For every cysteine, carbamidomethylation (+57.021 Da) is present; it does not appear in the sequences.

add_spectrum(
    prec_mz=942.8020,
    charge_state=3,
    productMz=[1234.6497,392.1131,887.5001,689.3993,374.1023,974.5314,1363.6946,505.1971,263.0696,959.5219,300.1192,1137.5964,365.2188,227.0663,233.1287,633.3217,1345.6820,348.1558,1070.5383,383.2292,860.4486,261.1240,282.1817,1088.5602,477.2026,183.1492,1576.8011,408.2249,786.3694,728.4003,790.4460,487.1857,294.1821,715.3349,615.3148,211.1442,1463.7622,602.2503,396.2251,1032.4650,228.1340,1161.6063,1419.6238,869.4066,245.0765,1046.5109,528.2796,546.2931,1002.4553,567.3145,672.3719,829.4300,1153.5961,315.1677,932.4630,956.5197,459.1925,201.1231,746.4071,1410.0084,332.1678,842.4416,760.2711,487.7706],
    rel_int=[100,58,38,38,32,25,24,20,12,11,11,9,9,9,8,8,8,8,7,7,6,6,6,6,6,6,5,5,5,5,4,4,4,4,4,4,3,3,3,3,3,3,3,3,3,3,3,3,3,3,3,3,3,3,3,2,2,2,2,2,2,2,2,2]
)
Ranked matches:
1. (ac)-SDM(ox)LPLATYSLNVEPYSPTPALNFK	confident
Modifications: acetylation on the N-terminus and oxidation on M3; Chemical formula: C129H196N28O41S; Precursor mass error: +0.3 ppm; Bonds covered: 16 of 24; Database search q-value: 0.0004; Species: Saccharomyces cerevisiae; Neutral mass: 2825.384 Da; Order taken from the database: S1-D2, T8-L11, N12-V13, P20-L22, F24-K25
Peak labels: 183.15 is int. LP-CO, 201.12 is int. SL, 211.14 is int. LP, 227.07 is b2-H2O, 228.13 is int. LN, 233.13 is int. PY-CO, 245.08 is b2, 261.12 is int. PY, 263.07 is int. DM(ox), 282.18 is int. PLA, 294.18 is y2, 315.17 is int. SLN, 348.16 is int. PYS, 374.10 is b3-H2O, 383.23 is int. PLAT, 392.11 is b3, 396.23 is int. PALN, 408.22 is y3, 477.20 is a4, 487.19 is b4-H2O, 487.77 is y9++, 505.20 is b4, 546.29 is int. PLATY, 602.25 is b5, 633.32 is int. PLATYS, 672.37 is y6-NH3, 689.40 is y6, 715.33 is b6, 786.37 is b7, 790.45 is y7, 869.41 is b8-H2O, 887.50 is y8, 956.52 is y9-H2O, 974.53 is y9, 1032.47 is b9-H2O, 1137.60 is y10, 1161.61 is y21++, 1234.65 is y11, 1345.68 is y12-H2O, 1363.69 is y12, 1576.80 is y14

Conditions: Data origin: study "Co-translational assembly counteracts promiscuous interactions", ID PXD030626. Derived from Saccharomyces cerevisiae. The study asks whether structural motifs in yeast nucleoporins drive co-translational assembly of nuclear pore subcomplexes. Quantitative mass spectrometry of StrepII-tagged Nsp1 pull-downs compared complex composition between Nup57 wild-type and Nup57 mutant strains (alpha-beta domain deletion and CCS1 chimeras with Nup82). Strep-Tactin affinity pull-down eluates reduced (TCEP), alkylated (IAA), S-trap tryptic digestion, OASIS desalting; nano-LC C18 (50 cm) 90 min gradient, data-dependent HCD on Orbitrap Fusion Lumos. The sample: material: affinity pull-down eluate. The protease here was trypsin. What were the spectra measured on? Orbitrap Fusion Lumos. Fragments with a clear isotope pattern were recalculated as singly charged ions.